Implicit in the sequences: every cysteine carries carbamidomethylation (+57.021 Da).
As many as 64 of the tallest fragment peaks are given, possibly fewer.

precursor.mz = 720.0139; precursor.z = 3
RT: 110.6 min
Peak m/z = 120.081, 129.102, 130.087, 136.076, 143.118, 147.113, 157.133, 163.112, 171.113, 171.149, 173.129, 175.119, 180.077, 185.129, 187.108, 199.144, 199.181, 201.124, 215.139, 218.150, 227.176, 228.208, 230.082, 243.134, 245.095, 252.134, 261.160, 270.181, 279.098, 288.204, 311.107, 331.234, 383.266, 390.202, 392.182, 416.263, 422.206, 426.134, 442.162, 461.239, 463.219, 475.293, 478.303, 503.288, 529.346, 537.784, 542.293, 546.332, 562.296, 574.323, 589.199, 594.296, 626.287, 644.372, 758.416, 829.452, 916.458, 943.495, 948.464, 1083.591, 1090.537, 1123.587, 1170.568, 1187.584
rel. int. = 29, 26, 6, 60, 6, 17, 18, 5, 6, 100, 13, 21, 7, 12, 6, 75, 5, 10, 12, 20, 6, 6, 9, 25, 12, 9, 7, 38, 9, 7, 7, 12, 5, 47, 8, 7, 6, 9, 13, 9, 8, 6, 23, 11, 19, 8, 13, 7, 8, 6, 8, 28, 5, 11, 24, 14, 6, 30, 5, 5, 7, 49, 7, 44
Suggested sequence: VVALYDYM[+15.9949]PM[+15.9949]NANDLQLR (high, 99%)
Modifications: oxidation on M8 and oxidation on M10
Chemical formula: C94H148N24O30S2
Theoretical neutral mass: 2157.0235 Da
Share of listed intensity explained: 64%
Backbone bonds with an ion: 14 of 17
Measured neutral mass: 2157.020 Da
Labelled peaks: y1 175.119; y2 288.204; y3 416.263; y4 529.346; y5 644.372; y6 758.416; y7 829.452; y8 943.495; y9 1090.537; y10 1187.584; y10²⁺ 594.296; b2 199.144; b3 270.181; b4 383.266; b5 546.332; y10-CH4SO 1123.587; y10-NH3 1170.568; y10-CH4SO²⁺ 562.296; a2 171.149; internal VA-CO 143.118; internal AL-CO 157.133; internal VA 171.113; internal AL 185.129; internal M[+15.9949]P 245.095; internal YD 279.098; internal YM[+15.9949] 311.107; internal LYD 392.182; internal DYM[+15.9949] 426.134; internal YDY 442.162; internal ALYD 463.219; internal YDYM[+15.9949] 589.199; Imm-Y 136.076

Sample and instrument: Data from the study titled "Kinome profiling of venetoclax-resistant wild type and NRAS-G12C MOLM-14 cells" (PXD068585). Organism(s): Homo sapiens. The study asks how acute myeloid leukemia cells become resistant to venetoclax and gilteritinib, with RAS pathway stimulation as the suspected cause. Kinome profiling by multiplexed kinase inhibitor bead enrichment compared MOLM-14 cells with wild type or G12C-mutant NRAS, either treatment-naive or venetoclax resistant. Cell lysates (1 mg protein) enriched on multiplexed kinase inhibitor beads, eluted, reduced/alkylated, trypsin digested, C18 desalted; 120-min C18 nanoLC gradient, Orbitrap DDA (HCD, 20 dependent scans). Conditions of this sample: strain: MOLM-14; material: cells; genotype: NRAS G12C; extract: multiplexed kinase inhibitor bead enrichment. Proteolysis: trypsin. Instrument used: Q Exactive HF. Fragmentation used: HCD.